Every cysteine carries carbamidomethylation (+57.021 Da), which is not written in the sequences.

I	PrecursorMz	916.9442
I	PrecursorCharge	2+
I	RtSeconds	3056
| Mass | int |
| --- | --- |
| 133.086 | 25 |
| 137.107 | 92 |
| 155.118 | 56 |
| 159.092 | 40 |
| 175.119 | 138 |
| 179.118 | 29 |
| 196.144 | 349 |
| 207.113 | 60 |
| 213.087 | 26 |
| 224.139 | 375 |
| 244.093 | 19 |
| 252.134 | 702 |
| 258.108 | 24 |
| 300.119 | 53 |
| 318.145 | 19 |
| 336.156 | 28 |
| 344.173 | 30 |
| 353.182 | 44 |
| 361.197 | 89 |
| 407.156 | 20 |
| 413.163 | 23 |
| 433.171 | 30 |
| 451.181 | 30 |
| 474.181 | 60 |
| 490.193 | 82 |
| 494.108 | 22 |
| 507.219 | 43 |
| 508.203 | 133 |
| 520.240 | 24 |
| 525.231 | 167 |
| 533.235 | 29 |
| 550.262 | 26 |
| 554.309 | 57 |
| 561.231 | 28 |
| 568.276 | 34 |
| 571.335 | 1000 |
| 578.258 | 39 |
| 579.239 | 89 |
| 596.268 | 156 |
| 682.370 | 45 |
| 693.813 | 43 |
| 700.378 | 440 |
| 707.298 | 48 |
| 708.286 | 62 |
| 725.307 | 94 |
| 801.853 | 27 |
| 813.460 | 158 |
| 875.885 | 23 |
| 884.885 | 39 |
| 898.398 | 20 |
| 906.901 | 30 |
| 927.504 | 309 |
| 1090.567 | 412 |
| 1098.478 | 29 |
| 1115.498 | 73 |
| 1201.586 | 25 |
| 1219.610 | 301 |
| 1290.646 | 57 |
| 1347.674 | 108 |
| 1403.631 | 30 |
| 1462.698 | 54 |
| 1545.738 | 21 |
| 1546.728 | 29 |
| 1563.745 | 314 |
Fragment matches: {"175.119": "y1 +R", "361.197": "y2 +W", "571.335": "y4 +PL", "700.378": "y5 +E", "813.460": "y6 +I", "927.504": "y7 +N", "1090.567": "y8 +Y", "1219.610": "y9 +E", "1290.646": "y10 +A", "1347.674": "y11 +G", "1462.698": "y12 +D", "1563.745": "y13 +T", "344.173": "y2-NH3", "554.309": "y4-NH3", "682.370": "y5-H2O", "1545.738": "y13-H2O", "1546.728": "y13-NH3", "252.134": "b2-H2O", "353.182": "b3-H2O", "525.231": "b5-H2O", "596.268": "b6-H2O", "725.307": "b7-H2O", "1115.498": "b10-H2O", "244.093": "internal DGA", "258.108": "internal GAE", "407.156": "internal EYN", "520.240": "internal EYNI", "159.092": "Imm-W"}
Top hit: [Acetyl]-INTDGAEYNIEPLWR
Confidence: 0.99
Modifications: acetylation on the N-terminus | Elemental formula: C82H121N21O27 | Calculated mass: 1831.8741 Da | Mass error: -0.1 ppm | From protein: Disintegrin and metalloproteinase domain-containing protein 17 (ADAM17, P78536) | Precursor neutral mass: 1831.874 Da | Residues whose order the peaks leave open: I1-N2, P12-L13

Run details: The sample originates from Homo sapiens. The enzyme used for digestion was trypsin. The spectra were recorded with HCD fragmentation.